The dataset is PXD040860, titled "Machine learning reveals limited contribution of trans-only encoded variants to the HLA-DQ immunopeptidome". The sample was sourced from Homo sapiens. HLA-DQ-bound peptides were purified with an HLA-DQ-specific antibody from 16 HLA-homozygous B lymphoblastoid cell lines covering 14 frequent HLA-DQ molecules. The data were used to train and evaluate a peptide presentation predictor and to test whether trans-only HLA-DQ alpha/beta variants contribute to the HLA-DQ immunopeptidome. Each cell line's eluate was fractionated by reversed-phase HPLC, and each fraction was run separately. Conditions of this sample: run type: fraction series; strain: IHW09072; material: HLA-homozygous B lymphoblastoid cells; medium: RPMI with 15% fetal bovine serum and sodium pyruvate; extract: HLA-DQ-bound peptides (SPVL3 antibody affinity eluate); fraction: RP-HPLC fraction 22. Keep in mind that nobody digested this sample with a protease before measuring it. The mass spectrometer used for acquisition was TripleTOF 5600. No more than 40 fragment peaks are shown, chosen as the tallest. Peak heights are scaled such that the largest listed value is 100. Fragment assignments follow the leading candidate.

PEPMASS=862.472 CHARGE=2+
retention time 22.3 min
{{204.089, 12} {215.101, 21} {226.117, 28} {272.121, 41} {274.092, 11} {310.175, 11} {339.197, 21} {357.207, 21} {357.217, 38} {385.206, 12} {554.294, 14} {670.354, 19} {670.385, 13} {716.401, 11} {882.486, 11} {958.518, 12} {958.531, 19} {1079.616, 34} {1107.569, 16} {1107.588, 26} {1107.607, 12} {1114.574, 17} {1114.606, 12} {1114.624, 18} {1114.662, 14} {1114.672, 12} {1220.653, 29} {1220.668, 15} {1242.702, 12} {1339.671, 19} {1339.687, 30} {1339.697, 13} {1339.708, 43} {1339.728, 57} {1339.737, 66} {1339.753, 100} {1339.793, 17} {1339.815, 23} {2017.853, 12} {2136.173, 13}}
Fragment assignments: 716.401 is y6, 958.531 is y8 +LE, 1114.624 is y10 +GV, 1242.702 is y11 +Q, 1339.737 is y12 +P, 215.101 is b2 +VD, 272.121 is b3 +G, 385.206 is b4 +I
Leading candidate: VDGIPQGVLERNNVIT
How sure: fairly confident, 90%
PTMs: none | Formula: C74H126N22O25 | Monoisotopic mass: 1722.9264 Da | Matched intensity: 22% | Cleavages seen: 7 of 15 | Organism: Homo sapiens